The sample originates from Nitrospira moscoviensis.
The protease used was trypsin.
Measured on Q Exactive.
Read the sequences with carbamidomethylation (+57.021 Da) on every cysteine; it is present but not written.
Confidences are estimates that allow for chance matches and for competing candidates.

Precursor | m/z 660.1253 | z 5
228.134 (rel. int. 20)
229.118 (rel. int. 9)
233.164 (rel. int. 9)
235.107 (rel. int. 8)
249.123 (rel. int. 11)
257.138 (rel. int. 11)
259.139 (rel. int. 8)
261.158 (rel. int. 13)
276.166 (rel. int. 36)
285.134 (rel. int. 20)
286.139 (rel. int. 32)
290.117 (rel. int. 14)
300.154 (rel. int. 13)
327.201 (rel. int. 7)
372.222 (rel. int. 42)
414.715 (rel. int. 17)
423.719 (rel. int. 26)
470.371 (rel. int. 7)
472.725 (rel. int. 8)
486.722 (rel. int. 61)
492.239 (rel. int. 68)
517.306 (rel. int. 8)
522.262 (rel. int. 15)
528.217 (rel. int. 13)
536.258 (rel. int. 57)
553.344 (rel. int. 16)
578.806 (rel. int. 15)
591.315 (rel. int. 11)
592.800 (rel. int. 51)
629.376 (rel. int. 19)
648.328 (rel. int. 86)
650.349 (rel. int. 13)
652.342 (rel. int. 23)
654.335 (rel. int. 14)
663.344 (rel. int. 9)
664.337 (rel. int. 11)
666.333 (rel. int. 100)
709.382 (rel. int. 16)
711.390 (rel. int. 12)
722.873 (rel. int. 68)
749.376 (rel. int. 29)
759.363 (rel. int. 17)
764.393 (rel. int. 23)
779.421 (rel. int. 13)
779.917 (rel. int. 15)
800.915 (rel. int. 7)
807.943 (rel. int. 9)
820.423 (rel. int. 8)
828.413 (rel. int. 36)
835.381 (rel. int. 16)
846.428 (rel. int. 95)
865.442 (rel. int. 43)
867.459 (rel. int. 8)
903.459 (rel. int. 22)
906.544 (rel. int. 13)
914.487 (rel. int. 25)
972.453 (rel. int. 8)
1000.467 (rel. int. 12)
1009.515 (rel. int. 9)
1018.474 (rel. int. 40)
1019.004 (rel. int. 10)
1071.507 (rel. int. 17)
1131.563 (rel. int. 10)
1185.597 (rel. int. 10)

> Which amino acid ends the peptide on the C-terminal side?
R (arginine).

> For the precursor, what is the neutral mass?
3295.590 Da. Working: subtract the proton mass 1.00728 from the m/z, then multiply by 5.

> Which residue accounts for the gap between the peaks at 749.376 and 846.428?
The residue matching the gap of 97.052 is proline (P), residue mass 97.053.

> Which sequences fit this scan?
HFQDLGHHVIFLIGDFTGMIGDPTGVSETR (confident, 99%)

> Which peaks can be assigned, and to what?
{"int DL": 229.118, "int IF-CO": 233.164, "int FT": 249.123, "a2": 257.138, "y2-NH3": 259.139, "int IF": 261.158, "y2": 276.166, "b2": 285.134, "int DLG": 286.139, "int TGM": 290.117, "y8-H2O^2": 414.715, "y8^2": 423.719, "b8^2": 486.722, "y4": 492.239, "b4": 528.217, "b9^2": 536.258, "y5": 591.315, "b10^2": 592.800, "y6": 648.328, "b11^2": 666.333, "b12^2": 722.873, "y7": 749.376, "b13^2": 779.421, "b13^2 M+1": 779.917, "y8-H2O": 828.413, "b7": 835.381, "y8": 846.428, "b15^2": 865.442, "y10-H2O": 1000.467, "y10": 1018.474, "b9": 1071.507, "y11": 1131.563}

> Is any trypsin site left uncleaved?
None were missed.

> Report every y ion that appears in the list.
y2, y4, y5, y6, y7, y8, y10 and y11.

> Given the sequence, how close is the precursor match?
Using the theoretical m/z of 660.1290, one obtains an error of -5.5 ppm.

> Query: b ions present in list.
b2, b4, b7, b8, b9, b10, b11, b12, b13 and b15.